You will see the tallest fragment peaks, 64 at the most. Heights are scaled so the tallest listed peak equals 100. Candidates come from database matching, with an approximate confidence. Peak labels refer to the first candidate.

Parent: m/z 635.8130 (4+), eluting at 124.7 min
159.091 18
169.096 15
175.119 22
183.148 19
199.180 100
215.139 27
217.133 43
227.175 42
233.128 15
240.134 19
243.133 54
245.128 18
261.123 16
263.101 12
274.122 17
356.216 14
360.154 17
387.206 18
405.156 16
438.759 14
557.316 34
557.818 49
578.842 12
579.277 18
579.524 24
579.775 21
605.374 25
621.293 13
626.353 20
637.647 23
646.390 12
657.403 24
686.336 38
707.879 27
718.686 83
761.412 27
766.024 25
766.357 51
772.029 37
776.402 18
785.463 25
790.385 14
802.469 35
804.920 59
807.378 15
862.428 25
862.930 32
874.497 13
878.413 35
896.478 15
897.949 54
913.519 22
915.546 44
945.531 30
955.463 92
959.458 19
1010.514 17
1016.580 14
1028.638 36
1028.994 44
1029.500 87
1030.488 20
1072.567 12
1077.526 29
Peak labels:
* 175.119 = y1
* 199.180 = a2
* 217.133 = int. PF-CO
* 227.175 = b2
* 245.128 = int. PF
* 263.101 = int. FD
* 274.122 = int. LC(+57.02)
* 360.154 = int. PFD
* 387.206 = b3
* 405.156 = int. C(+57.02)PF
* 438.759 = y7++
* 579.277 = y19++++
* 579.524 = y19++++ iso1
* 579.775 = y19++++ iso2
* 605.374 = y5
* 626.353 = y10++
* 686.336 = y17+++
* 707.879 = y11++
* 718.686 = y18+++
* 766.357 = b13-H2O++
* 772.029 = y19+++
* 776.402 = y12++
* 804.920 = y13++
* 862.428 = y14++
* 862.930 = y14++ iso1
* 897.949 = y15++
* 955.463 = y16++
* 1028.994 = y17++
* 1029.500 = y17++ iso1
* 1077.526 = y18++
Top hit: ILC(+57.02)PFDADGHYFIDRDGLLFR [confident]
Chemical formula: C117H170N30O32S
Calculated mass: 2539.2318 Da
Precursor mass error: -3.5 ppm
Intensity explained: 59%
Bonds covered: 13 of 20
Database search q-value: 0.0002
Protein: BTB/POZ domain-containing protein KCTD4 (KCTD4, Q8WVF5)
Residues: 67-87
Protein's organism: Homo sapiens
Measured neutral mass: 2539.223 Da
Residues the ladder does not order: F12-D14, R15-D16, G17-F20

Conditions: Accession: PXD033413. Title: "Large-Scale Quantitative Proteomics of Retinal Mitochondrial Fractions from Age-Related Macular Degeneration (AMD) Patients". Organism: Homo sapiens. The digestion used trypsin. Spectra were acquired on Orbitrap Fusion Lumos.